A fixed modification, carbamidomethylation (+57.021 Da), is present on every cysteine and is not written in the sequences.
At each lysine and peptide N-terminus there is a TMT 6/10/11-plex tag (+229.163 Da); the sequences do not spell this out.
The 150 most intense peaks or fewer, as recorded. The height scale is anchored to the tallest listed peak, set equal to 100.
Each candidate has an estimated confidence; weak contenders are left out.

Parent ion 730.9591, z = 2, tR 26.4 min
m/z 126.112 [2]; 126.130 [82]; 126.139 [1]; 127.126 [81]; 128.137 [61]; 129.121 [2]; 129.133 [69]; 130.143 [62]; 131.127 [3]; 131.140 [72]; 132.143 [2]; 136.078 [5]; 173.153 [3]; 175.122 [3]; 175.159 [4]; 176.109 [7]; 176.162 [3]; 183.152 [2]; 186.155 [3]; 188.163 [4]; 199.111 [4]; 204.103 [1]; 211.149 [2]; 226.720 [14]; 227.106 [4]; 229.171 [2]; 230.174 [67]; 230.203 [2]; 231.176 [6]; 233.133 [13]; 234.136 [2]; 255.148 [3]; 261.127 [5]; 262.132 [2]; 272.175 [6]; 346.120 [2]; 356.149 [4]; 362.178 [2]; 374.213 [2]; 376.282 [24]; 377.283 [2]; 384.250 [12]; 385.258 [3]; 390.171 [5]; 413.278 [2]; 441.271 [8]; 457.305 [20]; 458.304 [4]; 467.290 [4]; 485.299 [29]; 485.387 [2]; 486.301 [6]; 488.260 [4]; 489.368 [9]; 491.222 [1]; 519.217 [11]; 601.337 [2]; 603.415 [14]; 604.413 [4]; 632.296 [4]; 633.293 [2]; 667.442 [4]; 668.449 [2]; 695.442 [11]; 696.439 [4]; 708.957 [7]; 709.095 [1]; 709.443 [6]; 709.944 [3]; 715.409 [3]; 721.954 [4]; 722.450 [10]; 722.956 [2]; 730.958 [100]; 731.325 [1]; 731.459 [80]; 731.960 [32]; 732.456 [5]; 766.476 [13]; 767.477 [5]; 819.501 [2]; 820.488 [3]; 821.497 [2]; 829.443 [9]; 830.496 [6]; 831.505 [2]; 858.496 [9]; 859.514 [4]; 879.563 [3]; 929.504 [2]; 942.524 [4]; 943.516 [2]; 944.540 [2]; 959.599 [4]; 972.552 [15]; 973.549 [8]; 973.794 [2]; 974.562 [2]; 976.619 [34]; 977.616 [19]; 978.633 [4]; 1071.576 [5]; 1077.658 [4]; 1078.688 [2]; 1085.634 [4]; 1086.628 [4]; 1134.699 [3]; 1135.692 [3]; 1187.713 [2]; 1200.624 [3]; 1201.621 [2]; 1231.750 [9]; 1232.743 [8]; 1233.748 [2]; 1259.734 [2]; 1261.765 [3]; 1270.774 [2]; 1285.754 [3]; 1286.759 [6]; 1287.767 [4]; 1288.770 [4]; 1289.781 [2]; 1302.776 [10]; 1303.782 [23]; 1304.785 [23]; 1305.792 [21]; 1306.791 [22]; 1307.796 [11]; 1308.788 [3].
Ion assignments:
ion	m/z
y1	376.28
y2	489.37
y3	603.42
y4	766.48
y5	879.56
y6	976.62
y7	1077.66
y8	1134.70
b2	384.25
b3	485.30
b5	695.44
b6	858.50
b7	972.55
b8	1085.63
y6-NH3	959.60
b3-H2O	467.29
a3	457.31
a5	667.44
p-H2O(2+)	721.95
p-NH3(2+)	722.45
p(2+)	730.96
internal-PLY	374.21
internal-PLYN	488.26
internal-PLYNI	601.34
imm Y	136.08
whole tag	230.17
reporter	126.13
reporter	127.13
reporter	128.14
reporter	129.13
reporter	130.14
reporter	131.14
reporter M+1	132.14
whole tag M+1	231.18
y1 M+1	377.28
b2 M+1	385.26
a3 M+1	458.30
b3 M+1	486.30
y3 M+1	604.41
a5 M+1	668.45
b5 M+1	696.44
p-NH3(2+) M+1	722.96
p(2+) M+1	731.46
p(2+) M+2	731.96
p(2+) M+3	732.46
y4 M+1	767.48
b7 M+1	973.55
b7 M+2	974.56
y6 M+1	977.62
y6 M+2	978.63
b8 M+1	1086.63
y8 M+1	1135.69
Candidate: PGTPLYNIK
Estimated probability: 99%
Molecular formula: C63[13C]8H115N13[15N]2O17; Monoisotopic mass: 1459.8804 Da; Explained intensity: 74%; Backbone bonds with an ion: 8 of 8; Observed mass: 1459.904 Da

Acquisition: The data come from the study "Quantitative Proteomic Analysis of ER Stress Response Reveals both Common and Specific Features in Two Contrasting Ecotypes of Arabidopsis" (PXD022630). In terms of species, the sample is from Arabidopsis thaliana. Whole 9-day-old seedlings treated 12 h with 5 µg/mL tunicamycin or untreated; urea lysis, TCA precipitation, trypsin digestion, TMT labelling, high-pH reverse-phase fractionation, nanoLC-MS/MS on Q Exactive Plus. Experimental condition: material: whole seedlings. Proteins were cut into peptides with trypsin. Method used for fragmentation: HCD.